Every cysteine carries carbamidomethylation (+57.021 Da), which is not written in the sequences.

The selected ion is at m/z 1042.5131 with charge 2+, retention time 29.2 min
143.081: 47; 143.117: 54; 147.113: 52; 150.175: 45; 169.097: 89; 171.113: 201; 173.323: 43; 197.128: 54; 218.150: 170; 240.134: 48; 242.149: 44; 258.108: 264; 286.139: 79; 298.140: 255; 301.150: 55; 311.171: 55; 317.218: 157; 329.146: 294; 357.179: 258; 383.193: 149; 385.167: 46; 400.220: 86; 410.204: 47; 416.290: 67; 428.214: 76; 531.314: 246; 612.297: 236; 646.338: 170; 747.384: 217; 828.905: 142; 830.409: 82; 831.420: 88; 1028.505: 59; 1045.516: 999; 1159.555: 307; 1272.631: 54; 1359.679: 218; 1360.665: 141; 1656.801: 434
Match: VAADAPAESLNPSNTN[+0.9840]DVVAK, probability 0.98
Modifications: deamidation on N16 | Explained intensity: 85% | Bonds covered: 15 of 20 | Protein match: Alpha-ketoglutaric semialdehyde dehydrogenase xylA (xylA, A0A0H3C801) | Protein's organism: Caulobacter vibrioides | Stretches of unproven order: V1-A2, P6-E8, P12-N14
Peaks accounted for: 1045.516 (y10); 1656.801 (y16); 1159.555 (y11); 329.146 (internal AADA); 258.108 (internal AAD); 357.179 (b4); 298.140 (internal PAE); 531.314 (y5); 612.297 (internal PAESLN); 1359.679 (y13); 747.384 (y7); 171.113 (b2); 218.150 (y2); 646.338 (y6); 317.218 (y3); 828.905 (y16²⁺); 169.097 (internal AP); 400.220 (a5); 428.214 (b5); 416.290 (y4); 143.117 (a2); 1272.631 (y12); 147.113 (y1); 240.134 (internal APA); 143.081 (internal AA); 410.204 (b5-H2O); 242.149 (b3)

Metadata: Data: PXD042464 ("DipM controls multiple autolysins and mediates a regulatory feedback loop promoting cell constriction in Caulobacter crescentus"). The material is from Caulobacter vibrioides. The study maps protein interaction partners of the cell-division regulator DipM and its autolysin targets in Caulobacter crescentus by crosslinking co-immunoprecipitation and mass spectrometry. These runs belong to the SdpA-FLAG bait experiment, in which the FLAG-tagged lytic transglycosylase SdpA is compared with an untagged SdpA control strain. Protein digestion was performed with trypsin. The spectra come from Q Exactive Plus, and fragmentation was by HCD.